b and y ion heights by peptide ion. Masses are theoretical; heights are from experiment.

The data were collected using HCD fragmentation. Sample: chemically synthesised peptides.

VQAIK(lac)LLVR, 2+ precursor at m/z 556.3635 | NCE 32
175.1190:14 = y1
228.1343:50 = b2
274.1874:8 = y2
299.1714:23 = b3
350.7394:3 = y5^2
387.2714:10 = y3
407.2815:4 = y6^2
412.2554:2 = b4
442.8000:1 = y7^2
469.3077:1 = b8^2
500.3555:17 = y4
506.8293:1 = y8^2
612.3715:2 = b5
700.4716:32 = y5
725.4556:1 = b6
813.5557:26 = y6
838.5397:1 = b7
884.5928:100 = y7
1012.6514:6 = y8

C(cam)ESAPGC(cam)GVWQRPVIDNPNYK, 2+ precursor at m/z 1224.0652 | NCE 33
147.1128:7 = y1
290.0805:60 = b2
310.1761:35 = y2
377.1125:58 = b3
448.1497:18 = b4
521.2719:100 = y4
635.3148:66 = y5
750.3417:23 = y6
918.3444:8 = b9
963.9329:7 = b17^2
1000.4940:79 = y17^2
1036.0126:18 = y18^2
1059.5470:24 = y9
1079.5286:11 = y19^2
1215.6481:7 = y10
1343.7067:15 = y11
1388.5834:22 = b12
1529.7859:32 = y12
1685.8759:10 = y14
1812.8156:46 = b16
1926.8585:17 = b17
1999.9807:27 = y17

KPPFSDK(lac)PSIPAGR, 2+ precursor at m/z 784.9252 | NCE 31
175.1190:17 = y1
226.1550:16 = b2
232.1404:1 = y2
323.2078:1 = b3
400.2303:17 = y4
449.2613:1 = y8^2
470.2762:1 = b4
513.3143:1 = y5
557.3082:1 = b5
585.3137:1 = b10^2
672.3351:17 = b6
672.3513:17 = y12^2
697.3992:22 = y7
720.8777:100 = y13^2
872.4512:6 = b7
897.5153:16 = y8
1012.5422:3 = y9
1099.5742:6 = y10
1169.6201:2 = b10
1246.6426:5 = y11
1343.6954:25 = y12
1440.7482:5 = y13

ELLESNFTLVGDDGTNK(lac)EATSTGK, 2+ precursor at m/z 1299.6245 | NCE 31
147.1128:9 = y1
204.1343:21 = y2
243.1339:41 = b2
305.1819:16 = y3
356.2180:22 = b3
392.2140:43 = y4
485.2606:20 = b4
493.2617:27 = y5
564.2988:48 = y6
572.2926:12 = b5
686.3356:10 = b6
693.3414:33 = y7
776.3603:3 = y15^2
832.9023:1 = y16^2
833.4039:25 = b7
893.4575:9 = y8
934.4517:6 = b8
956.9604:2 = y18^2
1007.5004:11 = y9
1047.5356:2 = b9
1108.5481:5 = y10
1146.6041:17 = b10
1165.5696:25 = y11
1178.5612:5 = y22^2
1226.5718:1 = b23^2
1235.1031:1 = y23^2
1280.5964:16 = y12
1395.6234:7 = y13
1452.6449:100 = y14
1551.7133:51 = y15
1664.7974:13 = y16
1705.7915:1 = b16
1765.8450:14 = y17
1912.9135:4 = y18

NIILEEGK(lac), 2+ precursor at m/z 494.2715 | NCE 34
228.1343:44 = b2
341.2183:9 = b3
405.1980:43 = y3
534.2406:41 = y4
647.3246:68 = y5
760.4087:100 = y6
873.4928:2 = y7

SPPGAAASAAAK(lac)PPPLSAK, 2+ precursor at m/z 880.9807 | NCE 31
147.1128:25 = y1
185.0921:41 = b2
218.1499:6 = y2
282.1448:3 = b3
305.1819:10 = y3
339.1663:5 = b4
410.2034:13 = b5
418.2660:1 = y4
481.2405:7 = b6
515.3188:7 = y5
552.2776:9 = b7
612.3715:17 = y6
623.8250:1 = b14^2
709.4243:100 = y7
710.3468:8 = b9
781.3839:7 = b10
837.4647:11 = y18^2
852.4210:7 = b11
909.5404:12 = y8
980.5775:3 = y9
1051.6146:10 = y10
1052.5371:8 = b12
1122.6517:7 = y11
1149.5898:1 = b13
1209.6837:12 = y12
1246.6426:1 = b14
1280.7208:5 = y13
1343.6954:1 = b15
1351.7579:4 = y14
1479.8165:3 = y16
1576.8694:10 = y17

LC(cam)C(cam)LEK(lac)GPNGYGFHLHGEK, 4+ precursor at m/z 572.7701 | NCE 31
147.1128:43 = y1
195.1115:1 = y5^3
274.1220:3 = b2
276.1554:6 = y2
292.1635:6 = y5^2
333.1768:50 = y3
360.6930:3 = y6^2
452.5546:36 = y12^3
462.7379:18 = y8^2
470.2358:48 = y4
471.5617:7 = y13^3
538.2671:6 = y14^3
544.2696:13 = y9^2
572.7599:1 = b9^2
572.7803:100 = y10^2
581.2812:3 = y15^3
583.3198:20 = y5
618.9760:1 = y16^3
629.8018:35 = y11^2
676.2793:9 = b5
678.3282:43 = y12^2
682.8023:1 = b11^2
706.8389:63 = y13^2
720.3787:18 = y6
806.8970:6 = y14^2
867.4471:12 = y7
871.4183:1 = y15^2
876.3954:1 = b6
924.4686:37 = y8
927.9603:4 = y16^2
1030.4696:2 = b8
1087.5320:7 = y9
1144.5535:15 = y10
1258.5963:7 = y11
1364.5973:1 = b11

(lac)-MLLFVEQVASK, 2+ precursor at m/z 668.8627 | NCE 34
147.1128:6 = y1
204.0689:24 = b1
234.1448:19 = y2
305.1819:18 = y3
317.1530:100 = b2
404.2504:15 = y4
430.2370:38 = b3
532.3090:11 = y5
577.3054:9 = b4
661.3515:31 = y6
676.3738:2 = b5
760.4199:39 = y7
907.4883:58 = y8
1020.5724:17 = y9

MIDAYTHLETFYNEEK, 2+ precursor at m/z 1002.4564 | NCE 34
147.1128:90 = y1
245.1318:44 = b2
276.1554:36 = y2
360.1588:100 = b3
431.1959:45 = b4
519.2409:64 = y4
655.3066:22 = y10^2
682.3043:61 = y5
829.3727:26 = y6
832.3658:30 = b7
930.4203:37 = y7
945.4499:51 = b8
1059.4629:39 = y8
1074.4924:22 = b9
1172.5470:64 = y9
1175.5402:29 = b10
1309.6060:39 = y10
1410.6536:43 = y11